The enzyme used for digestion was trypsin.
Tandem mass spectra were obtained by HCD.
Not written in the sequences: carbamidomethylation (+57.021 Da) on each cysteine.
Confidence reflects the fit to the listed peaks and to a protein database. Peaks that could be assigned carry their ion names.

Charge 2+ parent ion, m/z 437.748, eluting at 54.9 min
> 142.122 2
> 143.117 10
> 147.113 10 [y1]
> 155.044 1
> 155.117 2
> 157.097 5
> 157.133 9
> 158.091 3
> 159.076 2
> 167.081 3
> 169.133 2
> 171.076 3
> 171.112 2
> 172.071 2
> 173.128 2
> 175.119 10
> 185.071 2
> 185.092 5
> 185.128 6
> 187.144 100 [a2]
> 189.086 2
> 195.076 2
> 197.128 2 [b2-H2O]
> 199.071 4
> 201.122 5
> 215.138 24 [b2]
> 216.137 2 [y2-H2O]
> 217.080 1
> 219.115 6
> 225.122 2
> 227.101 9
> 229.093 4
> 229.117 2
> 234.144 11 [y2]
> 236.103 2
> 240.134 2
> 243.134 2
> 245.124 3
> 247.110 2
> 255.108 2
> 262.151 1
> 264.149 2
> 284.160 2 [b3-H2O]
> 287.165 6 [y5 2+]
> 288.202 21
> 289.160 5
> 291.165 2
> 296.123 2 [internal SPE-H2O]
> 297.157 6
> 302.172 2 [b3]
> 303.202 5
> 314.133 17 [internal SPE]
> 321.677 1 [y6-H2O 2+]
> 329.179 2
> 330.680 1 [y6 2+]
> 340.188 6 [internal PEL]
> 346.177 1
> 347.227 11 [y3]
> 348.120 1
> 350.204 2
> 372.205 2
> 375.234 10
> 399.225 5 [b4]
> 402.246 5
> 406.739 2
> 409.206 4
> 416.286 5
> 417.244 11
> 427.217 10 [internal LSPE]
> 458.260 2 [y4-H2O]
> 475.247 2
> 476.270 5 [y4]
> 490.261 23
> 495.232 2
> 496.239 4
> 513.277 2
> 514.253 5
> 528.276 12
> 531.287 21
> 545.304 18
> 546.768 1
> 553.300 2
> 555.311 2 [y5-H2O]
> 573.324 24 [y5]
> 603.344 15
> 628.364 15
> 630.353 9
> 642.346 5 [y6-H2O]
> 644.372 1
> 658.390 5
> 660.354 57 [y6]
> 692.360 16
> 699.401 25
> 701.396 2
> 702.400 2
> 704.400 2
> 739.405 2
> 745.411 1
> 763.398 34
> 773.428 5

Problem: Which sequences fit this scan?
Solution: TLSPELSK 99%